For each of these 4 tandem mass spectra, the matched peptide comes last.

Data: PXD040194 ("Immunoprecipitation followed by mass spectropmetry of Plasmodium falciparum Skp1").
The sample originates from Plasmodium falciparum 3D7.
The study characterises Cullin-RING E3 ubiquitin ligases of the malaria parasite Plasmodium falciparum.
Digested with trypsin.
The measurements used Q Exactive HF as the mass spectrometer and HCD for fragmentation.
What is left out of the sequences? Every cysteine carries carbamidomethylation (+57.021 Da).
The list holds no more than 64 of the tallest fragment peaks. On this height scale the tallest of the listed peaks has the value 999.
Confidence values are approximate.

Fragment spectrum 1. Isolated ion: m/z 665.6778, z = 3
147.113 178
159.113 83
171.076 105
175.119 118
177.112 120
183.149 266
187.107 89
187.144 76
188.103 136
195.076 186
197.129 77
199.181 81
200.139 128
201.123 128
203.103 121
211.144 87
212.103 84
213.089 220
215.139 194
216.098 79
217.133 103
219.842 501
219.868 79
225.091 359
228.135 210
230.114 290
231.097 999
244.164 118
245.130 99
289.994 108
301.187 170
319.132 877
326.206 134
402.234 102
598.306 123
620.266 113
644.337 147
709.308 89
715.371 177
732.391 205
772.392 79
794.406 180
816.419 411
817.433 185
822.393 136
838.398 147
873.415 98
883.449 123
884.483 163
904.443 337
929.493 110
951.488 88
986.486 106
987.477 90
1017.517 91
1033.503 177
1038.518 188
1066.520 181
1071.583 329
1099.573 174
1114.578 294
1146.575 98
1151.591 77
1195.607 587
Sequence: TQTEINLPFITANQTGPK plus a sodium ion in place of a proton (+21.982 Da), site not determined
Posterior probability: 0.90
Species: Plasmodium falciparum
Matched peaks: 147.113: y1 | 244.164: y2 | 301.187: y3 | 402.234: y4 | 644.337: y6 | 715.371: y7 | 816.419: y8 | 929.493: y9 | 883.449: y16(2+) | 230.114: b2 | 709.308: b6 | 822.393: b7 | 1066.520: b9 | 212.103: b2-H2O | 213.089: b2-NH3 | 1038.518: a9

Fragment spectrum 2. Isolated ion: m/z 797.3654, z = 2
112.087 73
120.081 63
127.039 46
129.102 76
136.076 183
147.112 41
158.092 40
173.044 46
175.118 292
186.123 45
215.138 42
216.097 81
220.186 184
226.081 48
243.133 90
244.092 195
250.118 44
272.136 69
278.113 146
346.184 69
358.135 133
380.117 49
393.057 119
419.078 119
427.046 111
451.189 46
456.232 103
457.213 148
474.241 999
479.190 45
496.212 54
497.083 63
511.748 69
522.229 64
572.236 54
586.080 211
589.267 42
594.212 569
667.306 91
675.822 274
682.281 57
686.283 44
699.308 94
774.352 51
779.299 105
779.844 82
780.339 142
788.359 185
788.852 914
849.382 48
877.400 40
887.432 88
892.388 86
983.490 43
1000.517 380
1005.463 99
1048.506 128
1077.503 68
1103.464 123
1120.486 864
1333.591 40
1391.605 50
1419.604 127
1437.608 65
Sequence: NENVDIIANDQGNR with a sodium ion in place of a proton (+21.982 Da); the site is not settled
Posterior probability: 0.90
Species: Plasmodium falciparum
Matched peaks: 175.118: y1 | 346.184: y3 | 474.241: y4 | 589.267: y5 | 774.352: y7 | 887.432: y8 | 1000.517: y9 | 675.822: y12(2+) | 244.092: b2 | 358.135: b3 | 594.212: b5 | 1005.463: b9 | 1120.486: b10 | 1419.604: b13 | 158.092: y1-NH3 | 272.136: y2-NH3 | 456.232: y4-H2O | 572.236: y5-NH3 | 686.283: y6-NH3 | 983.490: y9-NH3 | 667.306: y12-NH3(2+) | 226.081: b2-H2O | 1103.464: b10-NH3 | 216.097: a2 | 1391.605: a13 | 788.359: parent-H2O(2+) | 788.852: parent-NH3(2+) | 112.087: R-NH3 immonium

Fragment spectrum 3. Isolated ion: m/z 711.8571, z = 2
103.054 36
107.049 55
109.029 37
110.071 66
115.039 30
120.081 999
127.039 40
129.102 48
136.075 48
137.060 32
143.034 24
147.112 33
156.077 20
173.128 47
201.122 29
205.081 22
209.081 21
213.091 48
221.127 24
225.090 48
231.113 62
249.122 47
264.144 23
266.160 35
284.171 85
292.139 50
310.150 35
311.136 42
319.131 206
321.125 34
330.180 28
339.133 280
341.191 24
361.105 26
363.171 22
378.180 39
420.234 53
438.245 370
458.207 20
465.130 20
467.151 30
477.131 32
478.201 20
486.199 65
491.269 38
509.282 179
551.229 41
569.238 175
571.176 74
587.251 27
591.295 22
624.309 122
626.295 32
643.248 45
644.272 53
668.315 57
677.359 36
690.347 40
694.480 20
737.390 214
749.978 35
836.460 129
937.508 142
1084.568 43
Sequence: [Formyl]-YFFTVIDAPGHK
Posterior probability: 0.90
Theoretical neutral mass: 1421.6980 Da
Species: Plasmodium falciparum
Matched peaks: 147.112: y1 | 284.171: y2 | 341.191: y3 | 438.245: y4 | 509.282: y5 | 624.309: y6 | 737.390: y7 | 836.460: y8 | 937.508: y9 | 1084.568: y10 | 339.133: b2 | 486.199: b3 | 587.251: b4 | 129.102: y1-H2O | 266.160: y2-H2O | 420.234: y4-H2O | 321.125: b2-H2O | 569.238: b4-H2O | 311.136: a2 | 458.207: a3 | 173.128: int. TV-CO | 201.122: int. TV | 221.127: int. FT-CO | 231.113: int. FT-H2O | 249.122: int. FT | 292.139: int. PGH | 110.071: H immonium | 120.081: F immonium | 136.075: Y immonium

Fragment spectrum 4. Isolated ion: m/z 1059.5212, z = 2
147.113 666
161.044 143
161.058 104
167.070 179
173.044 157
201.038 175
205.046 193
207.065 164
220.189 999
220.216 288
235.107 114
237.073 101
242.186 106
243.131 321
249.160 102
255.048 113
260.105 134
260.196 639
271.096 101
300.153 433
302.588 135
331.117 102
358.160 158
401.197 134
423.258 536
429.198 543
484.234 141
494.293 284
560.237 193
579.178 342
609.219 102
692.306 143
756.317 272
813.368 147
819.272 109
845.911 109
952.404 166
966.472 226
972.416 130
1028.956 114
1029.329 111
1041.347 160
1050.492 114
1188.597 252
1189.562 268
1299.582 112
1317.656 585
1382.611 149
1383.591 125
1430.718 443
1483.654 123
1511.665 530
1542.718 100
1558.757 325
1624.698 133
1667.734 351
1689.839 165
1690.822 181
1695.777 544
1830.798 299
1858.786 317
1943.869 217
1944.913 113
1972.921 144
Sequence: ADLEMQIESLTEELAYLK, carrying a sodium ion in place of a proton (+21.982 Da) at an undetermined site
Posterior probability: 0.90
Species: Homo sapiens
Matched peaks: 147.113: y1 | 260.196: y2 | 423.258: y3 | 494.293: y4 | 1188.597: y10 | 1317.656: y11 | 1430.718: y12 | 1689.839: y14 | 966.472: y16(2+) | 300.153: b3 | 429.198: b4 | 560.237: b5 | 1382.611: b12 | 1511.665: b13 | 1695.777: b15 | 242.186: y2-H2O | 1483.654: a13 | 235.107: int. AY | 243.131: int. LE | 260.105: int. MQ | 358.160: int. DLE